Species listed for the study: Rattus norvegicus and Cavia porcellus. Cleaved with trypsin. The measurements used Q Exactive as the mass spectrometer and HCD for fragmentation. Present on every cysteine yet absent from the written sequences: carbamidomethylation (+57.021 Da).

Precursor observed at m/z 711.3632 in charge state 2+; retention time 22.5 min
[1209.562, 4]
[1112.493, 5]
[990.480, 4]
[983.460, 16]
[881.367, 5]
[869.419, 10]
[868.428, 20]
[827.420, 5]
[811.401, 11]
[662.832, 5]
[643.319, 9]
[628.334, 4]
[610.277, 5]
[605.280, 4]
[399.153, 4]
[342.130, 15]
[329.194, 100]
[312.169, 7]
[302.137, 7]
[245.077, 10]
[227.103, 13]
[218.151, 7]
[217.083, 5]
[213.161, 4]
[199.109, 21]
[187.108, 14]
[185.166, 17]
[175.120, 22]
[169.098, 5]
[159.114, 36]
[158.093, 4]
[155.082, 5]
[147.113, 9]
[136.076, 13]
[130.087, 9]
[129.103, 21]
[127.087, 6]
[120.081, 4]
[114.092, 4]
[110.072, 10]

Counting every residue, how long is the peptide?
Residue count: 14.

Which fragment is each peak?
y1 at 175.120; y3 at 329.194; y6 at 643.319; y8 at 811.401; y9 at 868.428; y10 at 983.460; y11 at 1112.493; y12 at 1209.562; y12++ at 605.280; b2 at 213.161; y1-NH3 at 158.093; y3-NH3 at 312.169; a2 at 185.166; int. GP-CO at 127.087; int. GP at 155.082; int. PA at 169.098; int. PE-CO at 199.109; int. ED-CO at 217.083; int. PE at 227.103; int. ED at 245.077; int. PED at 342.130; int. PEDG at 399.153

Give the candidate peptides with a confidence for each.
VIPEDGPAAQDPGR, high, 99%

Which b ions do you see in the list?
b2.